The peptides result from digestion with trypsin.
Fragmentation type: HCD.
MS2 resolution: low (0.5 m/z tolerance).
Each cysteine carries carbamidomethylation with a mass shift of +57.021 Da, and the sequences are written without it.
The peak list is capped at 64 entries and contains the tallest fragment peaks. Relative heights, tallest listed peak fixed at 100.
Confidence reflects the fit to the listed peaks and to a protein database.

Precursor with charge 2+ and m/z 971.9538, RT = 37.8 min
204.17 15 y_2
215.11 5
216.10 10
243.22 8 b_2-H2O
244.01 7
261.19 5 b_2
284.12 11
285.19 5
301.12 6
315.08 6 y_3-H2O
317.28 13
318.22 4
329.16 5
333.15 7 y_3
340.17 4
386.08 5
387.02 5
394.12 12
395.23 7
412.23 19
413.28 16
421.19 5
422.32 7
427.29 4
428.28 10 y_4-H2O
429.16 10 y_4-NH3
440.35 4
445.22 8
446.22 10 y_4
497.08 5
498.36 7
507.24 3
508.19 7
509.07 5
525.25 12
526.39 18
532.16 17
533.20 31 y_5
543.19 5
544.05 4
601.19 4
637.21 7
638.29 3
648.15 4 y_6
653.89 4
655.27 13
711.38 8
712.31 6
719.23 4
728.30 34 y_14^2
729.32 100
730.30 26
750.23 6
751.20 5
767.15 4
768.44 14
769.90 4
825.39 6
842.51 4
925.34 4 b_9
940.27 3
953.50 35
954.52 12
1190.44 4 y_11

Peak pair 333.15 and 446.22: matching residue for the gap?
Observed difference: 113.07. Matching residue: leucine or isoleucine (L/I). Residue mass: 113.08.

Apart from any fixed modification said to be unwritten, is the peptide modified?
No, none.

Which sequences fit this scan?
EMVQAHGGDIWADSIEGK
Conf.: near certain, 99%

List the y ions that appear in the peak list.
y2, y3, y4, y5, y6, y11 and y14.

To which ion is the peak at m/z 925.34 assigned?
The identity of the m/z 925.34 peak is b_9: the first 9 residues (EMVQAHGGD), charge 1+.

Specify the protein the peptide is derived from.
Sensor histidine kinase WalK (walK, Q45614), residues 573 to 590.